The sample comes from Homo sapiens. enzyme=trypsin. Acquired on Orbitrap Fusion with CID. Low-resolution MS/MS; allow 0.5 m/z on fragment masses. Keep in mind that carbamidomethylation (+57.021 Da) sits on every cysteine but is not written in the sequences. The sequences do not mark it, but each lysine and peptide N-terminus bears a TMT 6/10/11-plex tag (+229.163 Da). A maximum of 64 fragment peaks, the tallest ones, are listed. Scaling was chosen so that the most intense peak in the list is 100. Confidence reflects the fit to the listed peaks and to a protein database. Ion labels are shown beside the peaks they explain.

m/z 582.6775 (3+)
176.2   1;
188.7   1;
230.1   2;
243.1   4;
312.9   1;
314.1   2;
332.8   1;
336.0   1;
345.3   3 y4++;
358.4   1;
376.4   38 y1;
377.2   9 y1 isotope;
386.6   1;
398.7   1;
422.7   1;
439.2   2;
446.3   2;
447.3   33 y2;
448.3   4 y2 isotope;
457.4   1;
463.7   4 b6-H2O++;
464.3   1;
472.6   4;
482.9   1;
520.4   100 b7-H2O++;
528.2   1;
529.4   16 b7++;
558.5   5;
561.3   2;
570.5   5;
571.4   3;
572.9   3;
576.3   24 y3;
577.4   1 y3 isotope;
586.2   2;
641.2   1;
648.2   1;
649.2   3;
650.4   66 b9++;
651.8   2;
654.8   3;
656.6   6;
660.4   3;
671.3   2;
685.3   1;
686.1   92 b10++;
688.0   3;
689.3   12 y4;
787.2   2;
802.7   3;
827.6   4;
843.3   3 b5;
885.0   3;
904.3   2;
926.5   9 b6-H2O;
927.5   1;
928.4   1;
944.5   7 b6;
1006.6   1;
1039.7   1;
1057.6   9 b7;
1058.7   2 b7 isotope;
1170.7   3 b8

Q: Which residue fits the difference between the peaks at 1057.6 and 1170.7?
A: Gap 113.1: leucine or isoleucine (L/I), residue mass 113.1.

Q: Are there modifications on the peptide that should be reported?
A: No modification to report.

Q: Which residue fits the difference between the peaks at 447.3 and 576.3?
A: The spacing of 129.0 matches glutamate (E), whose residue mass is 129.0.

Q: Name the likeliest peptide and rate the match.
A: WENIATILEAK - almost certain

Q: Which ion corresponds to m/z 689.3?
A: Peak at m/z 689.3, assigned y4: the last 4 residues (LEAK), charge 1+.